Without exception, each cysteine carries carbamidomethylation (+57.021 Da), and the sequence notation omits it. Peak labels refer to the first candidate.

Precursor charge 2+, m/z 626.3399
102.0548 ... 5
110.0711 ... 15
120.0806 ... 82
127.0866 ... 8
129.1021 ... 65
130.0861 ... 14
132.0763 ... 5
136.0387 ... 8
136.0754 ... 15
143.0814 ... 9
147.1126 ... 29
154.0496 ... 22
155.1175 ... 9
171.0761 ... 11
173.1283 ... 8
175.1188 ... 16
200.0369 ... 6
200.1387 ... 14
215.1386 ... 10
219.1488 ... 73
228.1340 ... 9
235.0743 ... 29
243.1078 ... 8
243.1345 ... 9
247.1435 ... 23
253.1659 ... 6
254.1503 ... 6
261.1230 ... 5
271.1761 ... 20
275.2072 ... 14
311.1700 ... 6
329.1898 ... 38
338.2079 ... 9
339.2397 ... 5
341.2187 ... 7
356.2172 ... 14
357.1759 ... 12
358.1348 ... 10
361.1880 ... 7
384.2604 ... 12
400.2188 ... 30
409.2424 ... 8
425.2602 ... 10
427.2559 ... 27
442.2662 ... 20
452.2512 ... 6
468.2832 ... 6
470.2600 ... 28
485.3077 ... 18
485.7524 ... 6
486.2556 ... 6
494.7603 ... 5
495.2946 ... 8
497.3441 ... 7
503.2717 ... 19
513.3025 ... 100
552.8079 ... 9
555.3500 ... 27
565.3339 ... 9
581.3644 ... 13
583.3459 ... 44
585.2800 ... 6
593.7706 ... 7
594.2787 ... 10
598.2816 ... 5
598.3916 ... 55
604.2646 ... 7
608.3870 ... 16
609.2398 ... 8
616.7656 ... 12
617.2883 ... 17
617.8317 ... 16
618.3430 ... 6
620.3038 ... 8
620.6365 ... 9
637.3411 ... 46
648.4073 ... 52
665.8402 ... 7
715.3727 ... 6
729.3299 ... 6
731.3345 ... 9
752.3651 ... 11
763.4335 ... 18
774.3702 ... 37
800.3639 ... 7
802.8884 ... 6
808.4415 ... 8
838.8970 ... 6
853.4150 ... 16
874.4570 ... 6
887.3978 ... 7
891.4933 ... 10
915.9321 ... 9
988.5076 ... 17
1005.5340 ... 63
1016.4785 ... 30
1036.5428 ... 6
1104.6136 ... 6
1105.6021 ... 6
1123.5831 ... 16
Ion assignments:
147.1126,y1 +K
275.2072,y2 +K
648.4073,y5 +PYL
763.4335,y6 +D
891.4933,y7 +Q
1005.5340,y8 +N
503.2717,y8^2
1104.6136,y9 +V
552.8079,y9^2
247.1435,b2 +FV
361.1880,b3 +N
129.1021,y1-18
130.0861,y1-17
988.5076,y8-17
494.7603,y8-17^2
219.1488,a2
617.8317,parent-17^2
358.1348,internal NQD
120.0806,F immonium
136.0754,Y immonium
Sequences that fit:
#1 FVNQDPYLKK - 99%
PTMs: none
Elemental formula: C59H90N14O16
Calculated monoisotopic mass: 1250.6659 Da
Mass error: -0.5 ppm
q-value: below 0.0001
Observed mass: 1250.665 Da
Order not shown by the fragments: P6-L8

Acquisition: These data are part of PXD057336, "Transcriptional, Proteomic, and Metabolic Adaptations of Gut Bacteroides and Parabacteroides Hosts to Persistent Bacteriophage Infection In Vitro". Peptides were generated by digestion with trypsin. Acquisition details: instrument Orbitrap Exploris 480, fragmentation HCD.